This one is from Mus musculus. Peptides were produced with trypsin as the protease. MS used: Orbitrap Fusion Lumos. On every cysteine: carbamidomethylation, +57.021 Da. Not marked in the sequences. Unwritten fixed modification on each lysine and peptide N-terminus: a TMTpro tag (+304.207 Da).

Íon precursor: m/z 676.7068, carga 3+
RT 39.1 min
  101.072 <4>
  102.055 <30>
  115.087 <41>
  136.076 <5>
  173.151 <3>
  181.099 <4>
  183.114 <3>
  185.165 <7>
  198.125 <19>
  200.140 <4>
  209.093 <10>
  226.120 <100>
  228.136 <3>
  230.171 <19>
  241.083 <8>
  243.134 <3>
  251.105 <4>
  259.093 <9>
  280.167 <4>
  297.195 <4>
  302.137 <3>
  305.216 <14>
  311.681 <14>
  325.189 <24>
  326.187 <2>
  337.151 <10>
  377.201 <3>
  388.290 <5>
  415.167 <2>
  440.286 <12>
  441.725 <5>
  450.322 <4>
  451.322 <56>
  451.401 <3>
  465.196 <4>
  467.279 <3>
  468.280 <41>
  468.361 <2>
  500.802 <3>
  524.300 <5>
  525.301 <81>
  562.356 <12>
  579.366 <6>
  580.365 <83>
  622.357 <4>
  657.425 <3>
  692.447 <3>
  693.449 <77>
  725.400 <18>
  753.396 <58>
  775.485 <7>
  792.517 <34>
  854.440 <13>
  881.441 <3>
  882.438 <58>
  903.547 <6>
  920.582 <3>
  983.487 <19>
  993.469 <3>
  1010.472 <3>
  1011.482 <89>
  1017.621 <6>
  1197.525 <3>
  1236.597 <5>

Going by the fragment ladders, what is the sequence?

Since the precursor at m/z 676.7068 has charge 3+, its neutral mass is 2027.099 Da.

From the C-terminus, the y series, with water plus one proton (19.018) as its origin:
y1 451.322: +432.304 = K(+304.21)
y2 580.365: +129.043 = E
y3 693.449: +113.084 = L/I
y4 792.517: +99.068 = V
y5 920.582: +128.065 = Q
y6 1017.621: +97.039 = P
From: last y ion; to: whole peptide (MH+); difference: 1010.48 = a gap, left open

Reading from the N-terminal end, the b series starts at a proton (1.007):
b1 468.280: +467.273 = Y with the terminal +304.21
b2 525.301: +57.021 = G
b3 622.357: +97.056 = P
b4 753.396: +131.039 = M
b5 882.438: +129.042 = E
b6 1011.482: +129.044 = E
b8 1236.597: +225.115 = possibly P + Q

The peptide assignment is YGPMEEPQVIEK, for which the calculated mass is 2027.089 Da. The steps do not tell L from I, so the letters chosen there are not shown by the ladders.

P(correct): 99%
Fragment annotation:
int. PQ: 226.120
b6: 1011.482
y2: 580.365
b2: 525.301
y3: 693.449
b5: 882.438
b4: 753.396
y1: 451.322
b1: 468.280
y4: 792.517
E immonium: 102.055
int. PQV: 325.189
int. PQ-CO: 198.125
a6: 983.487
a4: 725.400
tag ion: 305.216
a5: 854.440
a1: 440.286
y2-H2O: 562.356
int. EE: 259.093
int. EE-H2O: 241.083
y4-NH3: 775.485
y5-NH3: 903.547
y6: 1017.621
Y immonium: 136.076
b8: 1236.597
b3: 622.357
int. QV-CO: 200.140
Q immonium: 101.072
int. QV: 228.136
b6-H2O: 993.469
y5: 920.582
y6-NH3++: 500.802
int. IE: 243.134
int. GPME: 415.167